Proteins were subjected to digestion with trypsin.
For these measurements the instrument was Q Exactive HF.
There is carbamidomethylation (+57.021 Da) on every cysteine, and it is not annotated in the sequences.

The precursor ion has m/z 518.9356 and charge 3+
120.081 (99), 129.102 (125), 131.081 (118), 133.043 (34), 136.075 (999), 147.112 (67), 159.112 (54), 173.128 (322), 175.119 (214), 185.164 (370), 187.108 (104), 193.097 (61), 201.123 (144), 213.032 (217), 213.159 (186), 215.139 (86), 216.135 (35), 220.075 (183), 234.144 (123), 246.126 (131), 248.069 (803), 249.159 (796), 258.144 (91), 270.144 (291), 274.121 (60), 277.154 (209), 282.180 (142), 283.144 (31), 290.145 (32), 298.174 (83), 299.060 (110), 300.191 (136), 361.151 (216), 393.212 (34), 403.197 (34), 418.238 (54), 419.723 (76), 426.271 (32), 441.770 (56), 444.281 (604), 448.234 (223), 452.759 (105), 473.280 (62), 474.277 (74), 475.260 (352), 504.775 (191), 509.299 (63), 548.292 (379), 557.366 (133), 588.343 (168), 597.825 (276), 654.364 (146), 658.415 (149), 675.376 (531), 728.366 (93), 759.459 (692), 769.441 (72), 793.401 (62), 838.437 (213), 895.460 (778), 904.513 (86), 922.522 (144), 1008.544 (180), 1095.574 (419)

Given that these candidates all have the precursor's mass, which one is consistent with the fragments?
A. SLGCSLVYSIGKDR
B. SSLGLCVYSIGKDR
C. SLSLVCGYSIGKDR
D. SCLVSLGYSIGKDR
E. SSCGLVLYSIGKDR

D: SCLVSLGYSIGKDR. b and y ion matches: 10 for A, 8 for B, 11 for C, 18 for D and 8 for E.

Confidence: very high
Labelled peaks:
- 133.043: imm C(cam)
- 136.075: imm Y
- 159.112: int. VS-CO
- 173.128: int. SL-CO
- 175.119: y1
- 185.164: int. LV-CO
- 187.108: int. VS
- 201.123: int. SL
- 213.159: int. LV
- 220.075: a2
- 246.126: int. CL-CO
- 248.069: b2
- 258.144: int. SLG
- 274.121: int. CL
- 282.180: int. LVS-H2O
- 290.145: y2
- 300.191: int. LVS
- 361.151: b3
- 418.238: y3
- 419.723: y7++
- 448.234: y8++
- 475.260: y4
- 504.775: y9++
- 548.292: y10++
- 588.343: y5
- 597.825: y11++
- 654.364: y12++
- 675.376: y6
- 838.437: y7
- 895.460: y8
- 1008.544: y9
- 1095.574: y10
Probable co-eluting peptide: LYTTLPLSK/2 at m/z 518.31, with y1 147.112, y2 234.144, b2 277.154, y4 444.281, y5 557.366, y6 658.415, y7 759.459, y8 922.522